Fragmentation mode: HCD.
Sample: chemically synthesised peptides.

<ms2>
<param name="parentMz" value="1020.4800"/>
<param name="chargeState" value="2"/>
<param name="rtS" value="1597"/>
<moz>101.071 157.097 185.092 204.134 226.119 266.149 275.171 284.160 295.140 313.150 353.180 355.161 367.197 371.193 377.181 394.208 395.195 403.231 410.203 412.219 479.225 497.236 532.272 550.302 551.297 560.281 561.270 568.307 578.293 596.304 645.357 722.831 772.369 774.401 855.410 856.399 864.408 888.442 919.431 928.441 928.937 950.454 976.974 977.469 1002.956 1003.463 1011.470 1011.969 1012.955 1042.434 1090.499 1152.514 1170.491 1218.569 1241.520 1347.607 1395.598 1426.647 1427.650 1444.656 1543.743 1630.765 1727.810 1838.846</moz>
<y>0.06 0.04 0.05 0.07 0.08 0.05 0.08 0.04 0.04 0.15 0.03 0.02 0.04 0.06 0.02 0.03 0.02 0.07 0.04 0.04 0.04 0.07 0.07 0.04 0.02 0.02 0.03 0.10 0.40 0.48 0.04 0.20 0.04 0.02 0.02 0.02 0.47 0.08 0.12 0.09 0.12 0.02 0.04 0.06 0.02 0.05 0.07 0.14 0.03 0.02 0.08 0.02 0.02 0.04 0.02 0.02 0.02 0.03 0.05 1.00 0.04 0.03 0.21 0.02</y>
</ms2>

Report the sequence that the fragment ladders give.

Precursor (2+) at m/z 1020.4800: neutral mass 2038.945 Da.

For the y series, read from the C-terminus and start from water plus a proton (19.018):
y2 204.134: +185.116 = a gap consistent with G + K
y3 275.171: +71.037 = A
y4 403.231: +128.060 = Q
y5 532.272: +129.041 = E
y6 645.357: +113.085 = L/I
y7 774.401: +129.044 = E
y8 888.442: +114.041 = N
y9 1003.463: +115.021 = D
y10 1090.499: +87.036 = S
y11 1218.569: +128.070 = Q
y12 1347.607: +129.038 = E
y13 1444.656: +97.049 = P
y15 1630.765: +186.109 = a gap consistent with S + V
y16 1727.810: +97.045 = P
What is left from the last y ion to MH+: 312.14 = a stretch that the mass alone does not identify

We read the b series from the N-terminus, starting from a proton (1.007):
b2 185.092: +184.085 = a gap consistent with P + S
b3 313.150: +128.058 = Q
b4 410.203: +97.053 = P
b5 497.236: +87.033 = S
b6 596.304: +99.068 = V
b ion 950.454: +354.150 = a stretch that the mass alone does not identify
b ion 1152.514: +202.060 = a gap consistent with A + M, or D + S
b ion 1395.598: +243.084 = a gap consistent with D + Q, or E + N, or G + W

Reading, N- to C-terminus: <gap 184.085>QPSVPEQSDNELEQA<gap 185.116> (unresolved stretches are given as masses). L stands for leucine or isoleucine, which have the same mass.

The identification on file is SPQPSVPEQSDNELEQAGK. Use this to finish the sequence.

184.085 Da is SP, whose residues add up to 184.085.
185.116 Da is GK, whose residues add up to 185.116.
Whole peptide: calculated 2038.944 Da, measured 2038.945.

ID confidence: confident
Assigned peaks: 1444.656 y13, 596.304 b6, 864.408 y16++, 578.293 b6-H2O, 1727.810 y16, 722.831 y13++, 313.150 b3, 1011.969 p-NH3++, 919.431 y17-H2O++, 928.937 y17++ M+1, 568.307 a6, 928.441 y17++, 1090.499 y10, 226.119 internal PQ, 275.171 y3, 888.442 y8, 497.236 b5, 204.134 y2, 1011.470 p-H2O++, 532.272 y5, 403.231 y4, 371.193 internal LEQ, 101.071 imm. Q, 1003.463 y9, 266.149 internal PSV-H2O, 185.092 b2, 1218.569 y11, 295.140 b3-H2O, 157.097 a2, 410.203 b4, 645.357 y6, 479.225 b5-H2O, 284.160 internal PSV, 772.369 y14++, 412.219 internal QPSV, 353.180 internal LEQ-H2O, 1630.765 y15, 1426.647 y13-H2O, 1347.607 y12, 1838.846 y17-NH3, 1152.514 b11, 855.410 y16-H2O++, 950.454 b9, 1395.598 b13, 355.161 internal PEQ, 774.401 y7